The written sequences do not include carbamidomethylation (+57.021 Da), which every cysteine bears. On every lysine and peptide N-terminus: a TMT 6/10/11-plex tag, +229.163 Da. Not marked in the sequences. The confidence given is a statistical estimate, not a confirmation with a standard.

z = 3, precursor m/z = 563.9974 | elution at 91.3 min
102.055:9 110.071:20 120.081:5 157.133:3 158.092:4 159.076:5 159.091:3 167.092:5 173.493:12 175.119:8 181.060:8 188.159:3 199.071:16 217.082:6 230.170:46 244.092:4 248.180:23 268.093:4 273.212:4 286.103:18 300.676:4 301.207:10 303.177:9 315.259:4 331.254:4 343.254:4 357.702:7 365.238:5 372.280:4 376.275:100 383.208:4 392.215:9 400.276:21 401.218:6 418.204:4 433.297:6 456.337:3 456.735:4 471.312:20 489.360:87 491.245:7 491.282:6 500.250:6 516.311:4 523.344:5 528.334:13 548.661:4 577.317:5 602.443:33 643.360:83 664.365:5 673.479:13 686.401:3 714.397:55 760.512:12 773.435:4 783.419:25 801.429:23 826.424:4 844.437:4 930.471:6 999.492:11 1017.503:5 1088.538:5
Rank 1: AVAGDASESALLK
Certainty: 99%
Lower-ranked matches: none
Elemental formula: C68[13C]8H130N16[15N]2O24
Calculated monoisotopic mass: 1688.9714 Da
Mass error: -0.6 ppm
Intensity explained: 72%
Cleavages seen: 12 of 12
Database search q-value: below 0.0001
Observed mass: 1688.970 Da
Stretches of unproven order: none
Matched peaks: 102.06 imm E; 159.08 internal AS; 199.07 internal SE-H2O; 217.08 internal SE; 230.17 whole tag; 244.09 internal AGD; 273.21 a1; 301.21 b1; 372.28 a2; 376.28 y1; 400.28 b2; 471.31 b3; 489.36 y2; 528.33 b4; 602.44 y3; 643.36 b5; 673.48 y4; 686.40 a6; 714.40 b6; 760.51 y5; 773.44 a7; 783.42 b7-H2O; 801.43 b7; 930.47 b8; 999.49 b9-H2O; 1017.50 b9; 1088.54 b10

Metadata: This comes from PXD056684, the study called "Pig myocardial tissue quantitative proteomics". The sample material stems from Sus scrofa domesticus. Cleaved with trypsin. Setup: Orbitrap Fusion, HCD.